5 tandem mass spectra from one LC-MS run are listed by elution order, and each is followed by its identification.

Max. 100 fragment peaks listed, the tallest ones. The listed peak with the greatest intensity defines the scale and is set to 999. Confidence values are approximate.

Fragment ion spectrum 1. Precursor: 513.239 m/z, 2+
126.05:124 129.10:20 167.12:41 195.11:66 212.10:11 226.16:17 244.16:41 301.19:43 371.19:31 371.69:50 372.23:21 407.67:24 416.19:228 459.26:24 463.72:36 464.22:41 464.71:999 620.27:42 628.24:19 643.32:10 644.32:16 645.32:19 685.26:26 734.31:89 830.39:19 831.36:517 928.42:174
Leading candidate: PPPN(+0.98)C(+57.02)SAGPK (99%)
Monoisotopic mass: 1024.4648 Da | Neutral mass: 1024.463 Da
Explained peaks:
y9++: 464.71
y8: 831.36
y8++: 416.19
y9: 928.42
y7: 734.31
b2: 195.11
y3: 301.19
a2: 167.12
y2: 244.16
y8-NH3++: 407.67
y5: 459.26
y4: 372.23
y1-H2O: 129.10
int. PPN(+0.98)C(+57.02)SA: 628.24
y2-H2O: 226.16

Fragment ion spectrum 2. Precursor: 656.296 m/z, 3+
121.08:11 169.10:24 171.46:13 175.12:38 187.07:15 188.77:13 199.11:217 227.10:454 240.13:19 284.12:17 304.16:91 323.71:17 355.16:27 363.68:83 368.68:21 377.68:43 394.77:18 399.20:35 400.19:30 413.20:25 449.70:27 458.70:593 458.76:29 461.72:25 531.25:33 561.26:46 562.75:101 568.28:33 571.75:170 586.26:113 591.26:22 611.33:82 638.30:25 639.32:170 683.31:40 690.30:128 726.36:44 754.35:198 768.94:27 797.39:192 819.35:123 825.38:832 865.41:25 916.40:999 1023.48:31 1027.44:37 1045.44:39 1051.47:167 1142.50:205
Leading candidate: ADQRDPAAPEPEEQEER (99%)
Monoisotopic mass: 1965.8664 Da | Species: Homo sapiens | Neutral mass: 1965.866 Da
Explained peaks:
y7: 916.40
b8: 825.38
y7++: 458.70
int. PE: 227.10
int. PE-CO: 199.11
y9: 1142.50
b7: 754.35
a8: 797.39
y9++: 571.75
b10: 1051.47
y5: 690.30
y6: 819.35
b5: 586.26
y9-H2O++: 562.75
y2: 304.16
y4: 561.26
b7++: 377.68
b6: 683.31
y8: 1045.44
y1: 175.12
y8-H2O: 1027.44
a10: 1023.48
int. DQR: 400.19
y7-H2O++: 449.70
int. DPAA: 355.16
b8++: 413.20
b9++: 461.72
int. PA: 169.10
b7-H2O++: 368.68
int. PAA: 240.13
int. DPA: 284.12
b2: 187.07

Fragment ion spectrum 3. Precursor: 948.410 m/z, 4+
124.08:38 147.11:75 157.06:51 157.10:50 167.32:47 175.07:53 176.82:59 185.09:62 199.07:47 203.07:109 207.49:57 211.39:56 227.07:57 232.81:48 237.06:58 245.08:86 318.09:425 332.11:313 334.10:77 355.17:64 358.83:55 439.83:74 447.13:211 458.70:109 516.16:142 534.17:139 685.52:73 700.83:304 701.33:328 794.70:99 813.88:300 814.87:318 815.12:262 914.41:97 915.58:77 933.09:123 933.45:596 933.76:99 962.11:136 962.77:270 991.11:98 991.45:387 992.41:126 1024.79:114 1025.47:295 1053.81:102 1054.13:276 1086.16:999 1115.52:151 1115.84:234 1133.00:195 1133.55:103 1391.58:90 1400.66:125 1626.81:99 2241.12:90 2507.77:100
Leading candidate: SDDESPSTSSGSSDADQRDPAAPEPEEQEERKPSAT isolated at M+1 (90%)
Monoisotopic mass: 3788.6005 Da | Species: Homo sapiens | Neutral mass: 3789.611 Da (M+1 peak)
Explained peaks:
y31+++: 1086.16
y17++: 933.45
b3: 318.09
y28+++ 13C: 991.45
y12++ 13C: 701.33
int. DES: 332.11
y12++: 700.83
y14++: 813.88
b4: 447.13
b5-H2O: 516.16
b5: 534.17
y12: 1400.66
y26+++: 933.09
y29+++: 1024.79
b2: 203.07
y30+++: 1053.81
y28+++: 991.11
int. DE: 245.08
int. SP: 185.09
int. DE-H2O: 227.07
a2: 175.07
int. SP-CO: 157.10

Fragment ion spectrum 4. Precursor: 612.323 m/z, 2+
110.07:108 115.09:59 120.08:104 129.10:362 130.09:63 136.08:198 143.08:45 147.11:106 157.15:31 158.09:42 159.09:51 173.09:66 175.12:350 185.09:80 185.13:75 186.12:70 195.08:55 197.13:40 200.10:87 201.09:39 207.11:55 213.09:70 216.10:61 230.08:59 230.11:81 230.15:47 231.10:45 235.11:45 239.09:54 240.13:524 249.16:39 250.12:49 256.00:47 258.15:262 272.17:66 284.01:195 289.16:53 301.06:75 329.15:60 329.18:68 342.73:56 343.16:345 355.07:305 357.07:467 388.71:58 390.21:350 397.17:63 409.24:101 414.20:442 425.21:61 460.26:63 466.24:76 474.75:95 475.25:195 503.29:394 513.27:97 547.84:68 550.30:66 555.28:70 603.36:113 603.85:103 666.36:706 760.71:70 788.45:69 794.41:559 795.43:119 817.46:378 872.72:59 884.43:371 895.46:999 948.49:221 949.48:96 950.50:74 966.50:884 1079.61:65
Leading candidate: GSIATQYLTNR (99%)
Monoisotopic mass: 1222.6306 Da | Species: Homo sapiens | Neutral mass: 1222.631 Da
Explained peaks:
y7: 895.46
y8: 966.50
y5: 666.36
y6: 794.41
b3-H2O: 240.13
y4: 503.29
y3: 390.21
y1: 175.12
b3: 258.15
y8-H2O: 948.49
imm. Y: 136.08
y8-NH3: 949.48
y8-H2O++: 474.75
int. TQ: 230.11
int. IA: 185.13
b4: 329.18
int. AT: 173.09
int. TN: 216.10
y6-H2O++: 388.71
y2: 289.16
a3: 230.15
y1-NH3: 158.09

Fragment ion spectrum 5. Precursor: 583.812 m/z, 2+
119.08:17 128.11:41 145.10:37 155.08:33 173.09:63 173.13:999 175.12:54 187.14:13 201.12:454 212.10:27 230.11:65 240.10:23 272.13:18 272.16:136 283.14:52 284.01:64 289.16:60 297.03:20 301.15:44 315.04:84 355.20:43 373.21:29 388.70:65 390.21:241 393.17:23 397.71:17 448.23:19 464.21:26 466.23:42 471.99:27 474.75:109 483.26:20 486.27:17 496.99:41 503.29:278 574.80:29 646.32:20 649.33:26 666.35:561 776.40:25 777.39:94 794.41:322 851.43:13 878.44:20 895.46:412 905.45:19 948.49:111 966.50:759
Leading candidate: SIATQYLTNR (99%)
Monoisotopic mass: 1165.6091 Da | Species: Homo sapiens | Neutral mass: 1165.609 Da
Explained peaks:
a2: 173.13
y8: 966.50
y5: 666.35
b2: 201.12
y7: 895.46
y6: 794.41
y4: 503.29
y3: 390.21
b3: 272.16
y8-H2O: 948.49
y8-H2O++: 474.75
y6-NH3: 777.39
int. TQ: 230.11
y6-H2O++: 388.70
int. AT: 173.09
y2: 289.16
y1: 175.12
int. ATQ-H2O: 283.14
int. ATQ: 301.15
b4-H2O: 355.20
int. AT-CO: 145.10
int. AT-H2O: 155.08
b4: 373.21
precursor-H2O++: 574.80
int. TQ-H2O: 212.10
int. ATQY: 464.21
y5-NH3: 649.33
y6-H2O: 776.40
int. TQY: 393.17
b6-H2O: 646.32
y7-NH3: 878.44
b5-H2O: 483.26
y7++: 448.23
y2-NH3: 272.13
y4-NH3: 486.27
y6++: 397.71

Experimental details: The sample derives from Homo sapiens. The spectra were recorded with HCD fragmentation.